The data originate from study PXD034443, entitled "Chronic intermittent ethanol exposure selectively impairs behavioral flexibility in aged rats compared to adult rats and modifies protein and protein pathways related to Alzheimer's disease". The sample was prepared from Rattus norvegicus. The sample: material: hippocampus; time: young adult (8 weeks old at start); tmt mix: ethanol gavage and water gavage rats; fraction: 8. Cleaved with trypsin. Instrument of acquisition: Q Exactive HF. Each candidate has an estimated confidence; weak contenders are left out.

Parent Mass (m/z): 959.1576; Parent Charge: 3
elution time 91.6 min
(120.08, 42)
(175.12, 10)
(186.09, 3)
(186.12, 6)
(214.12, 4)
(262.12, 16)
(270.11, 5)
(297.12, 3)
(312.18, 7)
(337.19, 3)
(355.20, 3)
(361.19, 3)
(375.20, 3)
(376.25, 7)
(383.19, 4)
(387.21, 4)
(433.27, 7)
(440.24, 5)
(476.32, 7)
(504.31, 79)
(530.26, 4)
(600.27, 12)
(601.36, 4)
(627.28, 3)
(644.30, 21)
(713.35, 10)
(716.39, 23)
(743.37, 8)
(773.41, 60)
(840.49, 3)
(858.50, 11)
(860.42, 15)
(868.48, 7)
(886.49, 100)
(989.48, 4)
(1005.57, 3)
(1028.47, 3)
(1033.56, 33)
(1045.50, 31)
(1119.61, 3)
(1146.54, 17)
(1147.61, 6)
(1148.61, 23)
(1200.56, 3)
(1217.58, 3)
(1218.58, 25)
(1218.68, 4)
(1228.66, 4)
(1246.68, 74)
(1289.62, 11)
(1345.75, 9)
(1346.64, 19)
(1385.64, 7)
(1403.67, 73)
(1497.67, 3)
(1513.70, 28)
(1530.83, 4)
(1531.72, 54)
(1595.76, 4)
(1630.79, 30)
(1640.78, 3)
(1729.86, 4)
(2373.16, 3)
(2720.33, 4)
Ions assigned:
- F immonium, 120.08
- y(1), 175.12
- internal-QG, 186.09
- internal-NV-CO, 186.12
- internal-NV, 214.12
- internal-FN, 262.12
- internal-PN[Deamidated]G, 270.11
- y(2), 312.18
- internal-FNV, 361.19
- internal-LFN, 375.20
- b(1), 376.25
- internal-PN[Deamidated]GL, 383.19
- b(2), 433.27
- y(3), 440.24
- a(3), 476.32
- b(3), 504.31
- internal-PN[Deamidated]GLF, 530.26
- y(4), 600.27
- b(4), 601.36
- internal-PN[Deamidated]GLFN, 644.30
- y(5), 713.35
- b(5), 716.39
- b(6), 773.41
- a(7), 858.50
- y(6), 860.42
- b(7)-H2O, 868.48
- b(7), 886.49
- a(8), 1005.57
- y(8)-NH3, 1028.47
- b(8), 1033.56
- y(8), 1045.50
- a(9), 1119.61
- y(9), 1146.54
- b(9), 1147.61
- y(10)-NH3, 1200.56
- y(10), 1217.58
- a(10), 1218.68
- b(10)-H2O, 1228.66
- b(10), 1246.68
- b(11), 1345.75
- y(13)-NH3, 1385.64
- y(14)-NH3, 1513.70
- b(13), 1530.83
Best hit: [TMTpro]-AGAPN[Deamidated]GLFNVVQGGAATGQFLC[Carbamidomethyl]QHR
Probability correct: 99%
Alternatives: none in contention
Formula: C119[13C]7H196N36[15N]2O37S | Share of listed intensity explained: 71% | Cleavages seen: 21 of 24 | Protein match: 4-trimethylaminobutyraldehyde dehydrogenase (Aldh9a1, Q9JLJ3) | Residues: 199-223 | Neutral mass: 2874.451 Da